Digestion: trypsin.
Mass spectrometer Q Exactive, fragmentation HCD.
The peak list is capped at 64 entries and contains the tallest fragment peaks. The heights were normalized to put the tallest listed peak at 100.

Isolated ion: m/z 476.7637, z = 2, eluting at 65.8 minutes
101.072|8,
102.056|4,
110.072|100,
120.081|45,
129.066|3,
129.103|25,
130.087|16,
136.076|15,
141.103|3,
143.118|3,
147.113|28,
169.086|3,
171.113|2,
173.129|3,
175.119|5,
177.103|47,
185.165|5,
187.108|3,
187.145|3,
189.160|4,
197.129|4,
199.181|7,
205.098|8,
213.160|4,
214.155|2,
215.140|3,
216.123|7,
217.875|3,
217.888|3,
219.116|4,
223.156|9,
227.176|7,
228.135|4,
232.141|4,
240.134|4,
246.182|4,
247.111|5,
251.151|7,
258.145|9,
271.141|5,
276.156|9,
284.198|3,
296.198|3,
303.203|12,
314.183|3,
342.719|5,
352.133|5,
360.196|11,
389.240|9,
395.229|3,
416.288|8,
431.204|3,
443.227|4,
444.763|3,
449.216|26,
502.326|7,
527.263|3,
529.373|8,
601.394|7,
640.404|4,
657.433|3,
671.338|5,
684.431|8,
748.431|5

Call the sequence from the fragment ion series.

The precursor appears at m/z 476.7637 with charge 2+; its neutral mass is 951.513 Da.

y series, reading in from the C-terminus, initial value water plus a proton (19.018):
y1 147.113: +128.095 = K
y2 276.156: +129.043 = E
y3 389.240: +113.084 = L/I
y4 502.326: +113.086 = L/I
y5 601.394: +99.068 = V
y6 748.431: +147.037 = M(+15.99)
The last y ion falls 204.09 short of MH+, which corresponds to possibly F + G

b ions read from the N-terminal end; the starting point is a proton (1.007):
b2 205.098: +204.091 = possibly F + G
b3 352.133: +147.035 = M(+15.99)

So far the sequence reads <gap 204.091>M(ox)VLLEK, with masses in place of the unread parts. Each L may be isoleucine.

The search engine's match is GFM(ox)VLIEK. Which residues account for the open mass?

GF accounts for the 204.091 gap (calc. 204.090).
Whole peptide: calculated 951.510 Da, measured 951.513.

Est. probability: 99%
Fragment matches: Imm-E (102.056), Imm-F (120.081), y(1)-H2O (129.103), y(1)-NH3 (130.087), y(1) (147.113), a(2) (177.103), b(2) (205.098), y(2)-H2O (258.145), y(2) (276.156), b(3) (352.133), M(ox)VL internal (360.196), y(3) (389.240), p-CH4SO^2 (444.763), y(4) (502.326), y(5) (601.394), y(6)-CH4SO (684.431), y(6) (748.431)